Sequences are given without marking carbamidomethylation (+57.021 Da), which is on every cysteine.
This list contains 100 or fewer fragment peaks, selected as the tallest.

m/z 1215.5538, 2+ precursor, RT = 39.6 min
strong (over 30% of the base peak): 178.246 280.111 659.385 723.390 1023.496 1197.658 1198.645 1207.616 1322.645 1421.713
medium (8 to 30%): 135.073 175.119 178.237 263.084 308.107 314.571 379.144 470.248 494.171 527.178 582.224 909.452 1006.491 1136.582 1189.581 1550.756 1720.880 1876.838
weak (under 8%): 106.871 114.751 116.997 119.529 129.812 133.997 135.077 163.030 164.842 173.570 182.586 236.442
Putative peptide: CFADDTGLEVDALNGEPGVHSAR (prob. 99%)
Formula: C101H156N30O38S
Mass error: +0.5 ppm
Explained intensity: 52%
Backbone bonds with an ion: 13 of 22
Observed mass: 2429.093 Da
Cleavage: one end was not made by the enzyme
Fragment assignments: 175.12 y1, 280.11 a2, 308.11 b2, 379.14 b3, 470.25 y4, 494.17 b4, 723.39 y7, 909.45 y9, 1023.50 y10, 1136.58 y11, 1207.62 y12, 1322.65 y13, 1421.71 y14, 1550.76 y15

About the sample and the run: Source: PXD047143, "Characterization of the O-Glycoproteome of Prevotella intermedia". This sample is of Prevotella intermedia ATCC 25611 = DSM 20706 origin. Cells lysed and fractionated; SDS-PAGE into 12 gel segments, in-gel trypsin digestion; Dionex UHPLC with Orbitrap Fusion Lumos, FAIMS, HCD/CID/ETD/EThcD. Sample conditions: strain: ATCC 25611. Peptides were generated by digestion with trypsin. Instrument: Orbitrap Fusion Lumos (fragmentation by HCD).